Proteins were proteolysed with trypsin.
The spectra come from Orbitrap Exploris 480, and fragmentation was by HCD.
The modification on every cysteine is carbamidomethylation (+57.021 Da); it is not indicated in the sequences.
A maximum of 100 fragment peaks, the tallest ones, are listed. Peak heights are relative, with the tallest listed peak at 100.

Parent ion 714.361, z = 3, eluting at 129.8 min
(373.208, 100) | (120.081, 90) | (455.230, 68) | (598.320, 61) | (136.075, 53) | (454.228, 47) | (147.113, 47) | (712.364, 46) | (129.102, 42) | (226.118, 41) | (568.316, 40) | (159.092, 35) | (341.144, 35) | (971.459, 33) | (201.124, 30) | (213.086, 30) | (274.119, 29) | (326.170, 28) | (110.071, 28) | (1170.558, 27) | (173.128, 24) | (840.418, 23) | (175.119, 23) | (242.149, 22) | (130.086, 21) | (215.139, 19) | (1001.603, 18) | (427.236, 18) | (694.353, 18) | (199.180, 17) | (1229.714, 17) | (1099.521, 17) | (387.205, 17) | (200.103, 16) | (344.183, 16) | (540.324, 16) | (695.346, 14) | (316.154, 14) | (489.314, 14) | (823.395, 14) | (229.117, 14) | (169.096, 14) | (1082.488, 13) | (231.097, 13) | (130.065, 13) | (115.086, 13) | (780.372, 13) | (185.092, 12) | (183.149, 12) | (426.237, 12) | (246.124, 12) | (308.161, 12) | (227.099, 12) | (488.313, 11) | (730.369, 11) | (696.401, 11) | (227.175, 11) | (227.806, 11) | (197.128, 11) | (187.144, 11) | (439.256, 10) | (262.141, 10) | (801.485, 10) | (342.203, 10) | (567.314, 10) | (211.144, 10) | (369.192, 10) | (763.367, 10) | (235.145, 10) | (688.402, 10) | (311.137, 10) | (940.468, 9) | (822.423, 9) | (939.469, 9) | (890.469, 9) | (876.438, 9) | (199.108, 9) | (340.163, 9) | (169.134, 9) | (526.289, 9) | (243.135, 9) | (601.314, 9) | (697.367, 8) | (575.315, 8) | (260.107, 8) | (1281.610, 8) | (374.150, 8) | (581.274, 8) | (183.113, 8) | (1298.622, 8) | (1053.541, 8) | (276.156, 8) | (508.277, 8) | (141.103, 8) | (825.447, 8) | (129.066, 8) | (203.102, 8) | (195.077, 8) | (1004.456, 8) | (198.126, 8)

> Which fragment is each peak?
[(129.102, "y1-18"), (130.086, "y1-17"), (147.113, "y1"), (159.092, "imm W"), (203.102, "a2"), (213.086, "b2-18"), (231.097, "b2"), (276.156, "y2"), (326.170, "b3-18"), (340.163, "internal QNP"), (344.183, "b3"), (369.192, "internal LSW-18"), (373.208, "y3"), (374.150, "internal MQN"), (387.205, "internal LSW"), (439.256, "b4-18"), (526.289, "b5-18"), (598.320, "y5"), (694.353, "y6-18"), (712.364, "y6"), (730.369, "b6"), (823.395, "y7-17"), (825.447, "b7-18"), (840.418, "y7"), (971.459, "y8"), (1082.488, "y9-17"), (1099.521, "y9"), (1170.558, "y10"), (1298.622, "y11")]

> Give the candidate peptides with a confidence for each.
{"ETLLSWLQAQMQNPQPEK": "very high"}

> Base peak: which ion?
The signal at m/z 373.208 corresponds to y3, namely the last 3 residues (PEK), charge 1+.

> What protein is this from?
Exportin-T (Xpot, Q9CRT8), residues 81 to 98.